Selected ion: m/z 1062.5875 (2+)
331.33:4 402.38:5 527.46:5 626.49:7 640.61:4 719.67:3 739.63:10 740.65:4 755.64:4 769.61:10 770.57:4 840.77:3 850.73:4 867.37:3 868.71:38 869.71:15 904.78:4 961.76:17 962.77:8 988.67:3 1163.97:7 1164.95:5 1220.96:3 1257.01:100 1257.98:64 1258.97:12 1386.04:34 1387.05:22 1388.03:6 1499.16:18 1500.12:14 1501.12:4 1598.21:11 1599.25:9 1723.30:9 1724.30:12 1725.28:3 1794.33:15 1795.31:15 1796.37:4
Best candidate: GEVAAVVLEPVVGNAGFIAPSK
Est. probability: 90%
Mods: none | Molecular formula: C97H158N24O29 | Precursor error: -1.0 ppm | Intensity explained: 89% | Cleavages seen: 9 of 21 | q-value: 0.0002 | Residues whose order the peaks leave open: G1-V6, P10-V12, N14-A15, G16-I18, P20-K22
Assignments: 331.33 y3, 402.38 y4, 527.46 b6, 626.49 b7, 719.67 y7, 739.63 b8, 740.65 b8 isotope, 840.77 a9, 850.73 b9-18, 868.71 b9, 869.71 b9 isotope, 904.78 y9, 961.76 y10, 962.77 y10 isotope, 1163.97 b12, 1164.95 b12 isotope, 1220.96 b13, 1257.01 y13, 1257.98 y13 isotope, 1386.04 y14, 1387.05 y14 isotope, 1499.16 y15, 1500.12 y15 isotope, 1598.21 y16, 1599.25 y16 isotope, 1723.30 b18, 1724.30 b18 isotope, 1794.33 b19, 1795.31 b19 isotope

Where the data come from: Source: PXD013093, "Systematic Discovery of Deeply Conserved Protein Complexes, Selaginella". The sample is from Selaginella moellendorffii. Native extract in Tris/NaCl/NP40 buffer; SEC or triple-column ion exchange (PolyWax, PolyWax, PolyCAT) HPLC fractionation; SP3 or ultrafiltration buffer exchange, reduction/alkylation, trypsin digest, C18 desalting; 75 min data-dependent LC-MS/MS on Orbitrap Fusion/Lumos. Experimental condition: run type: fraction series; material: green tissue; extract: native protein extract, size exclusion chromatography; fraction: SEC fraction 23. Digestion was done with trypsin. The instrument was Orbitrap Fusion Lumos. Fragment masses are of low resolution, good to about 0.5 m/z.